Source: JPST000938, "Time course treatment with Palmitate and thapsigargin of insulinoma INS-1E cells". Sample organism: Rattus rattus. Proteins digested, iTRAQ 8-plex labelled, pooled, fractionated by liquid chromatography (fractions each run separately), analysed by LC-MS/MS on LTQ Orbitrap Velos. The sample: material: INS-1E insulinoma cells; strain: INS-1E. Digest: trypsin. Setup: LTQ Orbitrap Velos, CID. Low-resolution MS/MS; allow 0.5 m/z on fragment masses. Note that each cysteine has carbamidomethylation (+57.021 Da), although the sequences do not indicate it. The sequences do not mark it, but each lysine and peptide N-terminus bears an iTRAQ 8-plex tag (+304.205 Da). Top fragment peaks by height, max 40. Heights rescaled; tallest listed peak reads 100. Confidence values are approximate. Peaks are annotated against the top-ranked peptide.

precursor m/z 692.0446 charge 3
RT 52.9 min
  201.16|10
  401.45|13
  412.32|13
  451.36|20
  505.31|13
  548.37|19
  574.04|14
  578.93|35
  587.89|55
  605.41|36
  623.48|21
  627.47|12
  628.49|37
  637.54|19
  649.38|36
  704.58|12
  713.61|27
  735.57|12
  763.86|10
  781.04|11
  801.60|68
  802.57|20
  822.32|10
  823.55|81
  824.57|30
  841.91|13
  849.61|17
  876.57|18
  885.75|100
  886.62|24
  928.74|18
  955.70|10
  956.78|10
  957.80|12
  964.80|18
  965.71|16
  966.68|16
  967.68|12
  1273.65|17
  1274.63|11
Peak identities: 401.45 [y5²⁺], 451.36 [y1], 548.37 [y2], 578.93 [b9-H2O²⁺], 587.89 [b9²⁺], 605.41 [y3], 628.49 [b10-H2O²⁺], 637.54 [b10²⁺], 649.38 [b4], 704.58 [y4], 713.61 [y11²⁺], 735.57 [b12²⁺], 763.86 [b13²⁺], 801.60 [y5], 802.57 [y5+i], 841.91 [y14²⁺], 849.61 [b6], 1273.65 [b10], 1274.63 [b10+i]
First choice: SAADSISESVPVGPK with a sodium ion in place of a proton (+21.982 Da) (unlocalised)
P(correct): 0.90
Other contenders: none
From protein: Ubiquitin carboxyl-terminal hydrolase (Usp5, A6ILL7)
Precursor neutral mass: 2073.112 Da